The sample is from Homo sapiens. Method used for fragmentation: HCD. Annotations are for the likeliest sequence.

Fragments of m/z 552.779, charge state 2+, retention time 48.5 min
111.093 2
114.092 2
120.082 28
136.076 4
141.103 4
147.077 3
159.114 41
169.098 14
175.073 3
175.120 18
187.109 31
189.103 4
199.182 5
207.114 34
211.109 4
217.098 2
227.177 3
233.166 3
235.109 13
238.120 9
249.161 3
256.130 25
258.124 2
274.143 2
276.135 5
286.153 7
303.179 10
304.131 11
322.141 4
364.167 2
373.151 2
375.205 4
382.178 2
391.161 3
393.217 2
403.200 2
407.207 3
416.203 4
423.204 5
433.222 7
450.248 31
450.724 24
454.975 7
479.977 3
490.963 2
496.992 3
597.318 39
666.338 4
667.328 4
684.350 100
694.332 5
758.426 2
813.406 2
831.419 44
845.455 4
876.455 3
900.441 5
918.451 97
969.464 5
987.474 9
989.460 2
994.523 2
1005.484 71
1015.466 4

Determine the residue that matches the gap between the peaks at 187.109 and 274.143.
Taking the difference yields 87.034, in agreement with serine (S), residue mass 87.032.

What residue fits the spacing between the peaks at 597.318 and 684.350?
The step is 87.032; serine (S) has residue mass 87.032 and matches it.

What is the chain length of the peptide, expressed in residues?
Its length is 9 residues.

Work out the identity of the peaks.
175.120 (y1+ +R), 303.179 (y2+ +Q), 450.248 (y3+ +F), 597.318 (y4+ +F), 684.350 (y5+ +S), 831.419 (y6+ +F), 918.451 (y7+ +S), 1005.484 (y8+ +S), 187.109 (b2+ +VS), 274.143 (b3+ +S), 286.153 (y2-NH3+), 433.222 (y3-NH3+), 666.338 (y5-H2O+), 667.328 (y5-NH3+), 813.406 (y6-H2O+), 407.207 (y6-H2O++), 900.441 (y7-H2O+), 450.724 (y7-H2O++), 987.474 (y8-H2O+), 169.098 (b2-H2O+), 256.130 (b3-H2O+), 403.200 (b4-H2O+), 159.114 (a2+), 147.077 (SS-CO internal), 175.073 (SS internal), 207.114 (SF-CO internal), 217.098 (SF-H2O internal), 235.109 (SF internal), 276.135 (FQ internal), 304.131 (SSF-H2O internal), 322.141 (SSF internal), 364.167 (FSF-H2O internal), 382.178 (FSF internal), 423.204 (FFQ internal), 120.082 (imm. F)

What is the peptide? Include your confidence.
#1 VSSFSFFQR (prob. 99%)

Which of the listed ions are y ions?
y1, y2, y3, y4, y5, y6, y7 and y8.